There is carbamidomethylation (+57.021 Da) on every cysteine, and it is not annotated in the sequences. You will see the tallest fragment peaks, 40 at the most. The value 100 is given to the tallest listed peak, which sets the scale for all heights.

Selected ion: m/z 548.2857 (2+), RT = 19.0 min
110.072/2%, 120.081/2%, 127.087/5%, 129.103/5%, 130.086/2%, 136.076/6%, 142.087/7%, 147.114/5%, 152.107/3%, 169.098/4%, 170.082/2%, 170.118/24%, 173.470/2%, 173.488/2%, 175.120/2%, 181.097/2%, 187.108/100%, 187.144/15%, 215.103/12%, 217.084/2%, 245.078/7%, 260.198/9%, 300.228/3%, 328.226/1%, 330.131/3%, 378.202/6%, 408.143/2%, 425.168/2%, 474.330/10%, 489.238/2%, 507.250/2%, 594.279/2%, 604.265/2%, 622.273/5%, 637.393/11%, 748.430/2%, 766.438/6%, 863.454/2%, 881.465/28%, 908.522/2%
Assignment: DVDEYK[hydroxyisobutyryl]LK - very likely, 90%
Formula: C49H78N10O18
Protein: PH and SEC7 domain-containing protein 3 (Psd3, Q2PFD7)
Location: 952-959
Species: Mus musculus
Marked peaks: 187.108 is a2 | 881.465 is y6 | 215.103 is b2 | 637.393 is y4 | 474.330 is y3 | 260.198 is y2 | 245.078 is internal DE | 766.438 is y5 | 136.076 is immonium Y | 378.202 is internal YK[hydroxyisobutyryl] | 622.273 is internal DEYK[hydroxyisobutyryl] | 147.114 is y1 | 129.103 is y1-H2O | 300.228 is internal K[hydroxyisobutyryl]L-CO | 330.131 is b3 | 489.238 is internal EYK[hydroxyisobutyryl]-H2O | 408.143 is internal DEY | 217.084 is internal DE-CO | 507.250 is internal EYK[hydroxyisobutyryl] | 863.454 is y6-H2O | 130.086 is y1-NH3 | 748.430 is y5-H2O | 328.226 is internal K[hydroxyisobutyryl]L

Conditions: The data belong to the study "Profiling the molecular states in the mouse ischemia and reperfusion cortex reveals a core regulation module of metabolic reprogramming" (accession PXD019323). The sample material stems from Mus musculus. The study examines how lactate accumulating during the ischemia stage of ischemic stroke affects brain injury through protein lysine lactylation. Label-free proteome and lactylproteome profiling compared mouse ischemic cortex from sham mice, mice after 6 h ischemia, and mice after 1.5 h ischemia plus 24 h reperfusion, with three replicates per group. Digestion enzyme: trypsin. Instrument and fragmentation method: Q Exactive Plus, HCD.